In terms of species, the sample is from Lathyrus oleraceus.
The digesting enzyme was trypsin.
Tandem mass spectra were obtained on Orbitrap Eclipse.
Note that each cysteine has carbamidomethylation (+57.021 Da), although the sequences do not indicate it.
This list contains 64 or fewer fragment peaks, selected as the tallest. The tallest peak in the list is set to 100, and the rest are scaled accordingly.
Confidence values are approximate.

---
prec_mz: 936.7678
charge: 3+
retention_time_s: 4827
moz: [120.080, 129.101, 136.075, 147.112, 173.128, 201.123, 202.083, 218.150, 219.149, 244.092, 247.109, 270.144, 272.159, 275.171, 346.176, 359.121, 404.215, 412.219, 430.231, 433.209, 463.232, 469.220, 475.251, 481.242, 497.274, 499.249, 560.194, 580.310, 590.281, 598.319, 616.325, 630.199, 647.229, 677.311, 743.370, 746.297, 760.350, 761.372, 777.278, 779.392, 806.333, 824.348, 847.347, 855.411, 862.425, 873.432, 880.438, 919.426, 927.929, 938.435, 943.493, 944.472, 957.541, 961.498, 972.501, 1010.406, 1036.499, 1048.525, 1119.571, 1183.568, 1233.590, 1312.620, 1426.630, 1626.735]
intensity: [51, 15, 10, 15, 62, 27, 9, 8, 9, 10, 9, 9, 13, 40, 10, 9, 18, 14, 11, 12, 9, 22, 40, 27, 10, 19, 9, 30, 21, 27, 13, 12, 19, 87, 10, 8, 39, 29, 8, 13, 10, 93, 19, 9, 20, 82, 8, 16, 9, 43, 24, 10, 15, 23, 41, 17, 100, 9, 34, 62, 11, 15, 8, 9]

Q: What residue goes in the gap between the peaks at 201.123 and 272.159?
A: A gap of 71.036 fits alanine (A), residue mass 71.037.

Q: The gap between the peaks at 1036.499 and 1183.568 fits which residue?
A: Taking the difference yields 147.069, in agreement with phenylalanine (F), residue mass 147.068.

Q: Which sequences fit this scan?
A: SLAGTSVYTVSNSDNEFVLM(+15.99)SDAEGAK [confident]

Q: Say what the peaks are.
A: y1 = 147.112 | y2 = 218.150 | y3 = 275.171 | y4 = 404.215 | y5 = 475.251 | y6 = 590.281 | y7 = 677.311 | y8 = 824.348 | y9++ = 469.220 | y10 = 1036.499 | y11 = 1183.568 | y12 = 1312.620 | b2 = 201.123 | b3 = 272.159 | b5 = 430.231 | b7 = 616.325 | b8 = 779.392 | b9 = 880.438 | y1-H2O = 129.101 | y8-CH4SO = 760.350 | y8-H2O = 806.333 | y9-CH4SO = 873.432 | y9-H2O = 919.426 | y10-CH4SO = 972.501 | y11-CH4SO = 1119.571 | b5-H2O = 412.219 | b6-H2O = 499.249 | b7-H2O = 598.319 | b9-H2O = 862.425 | b10-H2O = 961.498 | b11-H2O = 1048.525 | a2 = 173.128 | SN internal = 202.083 | NE internal = 244.092 | DNE internal = 359.121 | Imm-F = 120.080 | Imm-Y = 136.075